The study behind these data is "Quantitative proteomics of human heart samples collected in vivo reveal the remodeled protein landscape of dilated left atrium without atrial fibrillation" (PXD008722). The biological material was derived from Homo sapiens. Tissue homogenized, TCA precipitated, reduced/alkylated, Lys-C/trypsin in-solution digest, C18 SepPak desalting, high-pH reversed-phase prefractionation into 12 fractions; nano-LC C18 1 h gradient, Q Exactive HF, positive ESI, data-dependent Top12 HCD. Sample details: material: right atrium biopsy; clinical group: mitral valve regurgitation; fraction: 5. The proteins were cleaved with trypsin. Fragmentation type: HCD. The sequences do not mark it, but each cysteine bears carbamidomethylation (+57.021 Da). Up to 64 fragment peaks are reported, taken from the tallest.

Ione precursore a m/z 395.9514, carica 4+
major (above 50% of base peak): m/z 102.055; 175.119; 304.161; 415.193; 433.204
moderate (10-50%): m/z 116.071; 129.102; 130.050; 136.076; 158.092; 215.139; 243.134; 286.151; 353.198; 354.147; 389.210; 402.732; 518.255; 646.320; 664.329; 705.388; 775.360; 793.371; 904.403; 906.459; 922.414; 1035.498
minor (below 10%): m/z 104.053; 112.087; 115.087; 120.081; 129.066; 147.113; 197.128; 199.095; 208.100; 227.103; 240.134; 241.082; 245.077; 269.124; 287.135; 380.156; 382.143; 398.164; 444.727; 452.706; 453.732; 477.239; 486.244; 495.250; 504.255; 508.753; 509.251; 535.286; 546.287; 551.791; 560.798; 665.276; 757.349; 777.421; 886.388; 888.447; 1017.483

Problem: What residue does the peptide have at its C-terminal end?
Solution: Arginine, symbol R.

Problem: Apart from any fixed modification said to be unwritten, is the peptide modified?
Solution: No modifications to list.

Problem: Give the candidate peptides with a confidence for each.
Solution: IEKKYDEELEER (near certain)

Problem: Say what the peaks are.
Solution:
imm. E 102.055
imm. R-NH3 112.087
imm. Y 136.076
y1-NH3 158.092
y1 175.119
y3-H2O^2 208.100
a2 215.139
b2 243.134
int DE 245.077
y2-H2O 286.151
y2-NH3 287.135
y2 304.161
b6^2 389.210
y3-H2O 415.193
y3 433.204
b7-H2O^2 444.727
b7^2 453.732
b8-H2O^2 509.251
b8^2 518.255
int KKYD 535.286
y4 546.287
b6 777.421
b7-H2O 888.447
b7 906.459
b8-H2O 1017.483
b8 1035.498

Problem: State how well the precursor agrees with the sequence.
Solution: The deviation from the calculated m/z of 395.9505 is +2.2 ppm.

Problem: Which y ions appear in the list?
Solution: y1, y2, y3 and y4.

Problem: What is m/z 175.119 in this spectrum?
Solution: The peak at m/z 175.119 is y1: the last residue (R), charge 1+.